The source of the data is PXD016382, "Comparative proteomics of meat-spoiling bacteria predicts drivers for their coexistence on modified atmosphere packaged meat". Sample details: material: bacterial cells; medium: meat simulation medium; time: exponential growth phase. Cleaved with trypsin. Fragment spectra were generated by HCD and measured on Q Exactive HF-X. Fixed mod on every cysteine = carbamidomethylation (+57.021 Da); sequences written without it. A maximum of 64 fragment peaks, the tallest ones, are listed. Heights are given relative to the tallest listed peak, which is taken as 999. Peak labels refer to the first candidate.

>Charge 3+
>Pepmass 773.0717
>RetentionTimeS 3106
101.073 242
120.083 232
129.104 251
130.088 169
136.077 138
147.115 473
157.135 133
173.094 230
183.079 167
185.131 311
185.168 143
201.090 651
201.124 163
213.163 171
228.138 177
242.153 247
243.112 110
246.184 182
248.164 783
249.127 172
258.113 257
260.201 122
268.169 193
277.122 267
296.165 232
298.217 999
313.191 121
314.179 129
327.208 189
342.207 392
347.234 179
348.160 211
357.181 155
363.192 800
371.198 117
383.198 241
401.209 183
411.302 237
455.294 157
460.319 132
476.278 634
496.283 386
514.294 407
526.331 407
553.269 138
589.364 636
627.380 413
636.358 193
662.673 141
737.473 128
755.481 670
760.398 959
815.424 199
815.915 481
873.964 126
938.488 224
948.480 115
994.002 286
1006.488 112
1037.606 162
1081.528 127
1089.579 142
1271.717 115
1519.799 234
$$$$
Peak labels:
- immonium Q, 101.073
- immonium F, 120.083
- y1-H2O+, 129.104
- y1-NH3+, 130.088
- immonium Y, 136.077
- y1+, 147.115
- a2+, 173.094
- b2-H2O+, 183.079
- b2+, 201.090
- y2+, 246.184
- b3-H2O+, 296.165
- internal AIQ, 313.191
- b3+, 314.179
- y3+, 347.234
- internal QEV, 357.181
- internal IQE, 371.198
- b5-H2O+, 553.269
- y12++, 760.398
- y13-H2O++, 815.424
- y13-NH3++, 815.915
- y14++, 873.964
- y15++, 938.488
- y16-NH3++, 994.002
- y9+, 1089.579
- y12+, 1519.799
Putative peptide: EAIQEVQPWFNHTYQVTVK - 0.99
Calculated monoisotopic mass: 2316.1539 Da
Precursor mass error: +17.0 ppm
Intensity explained: 36%
Measured neutral mass: 2316.193 Da
Order not fixed by the main ion series: E1-A2, V6-Q7, P8-F10, N11-V16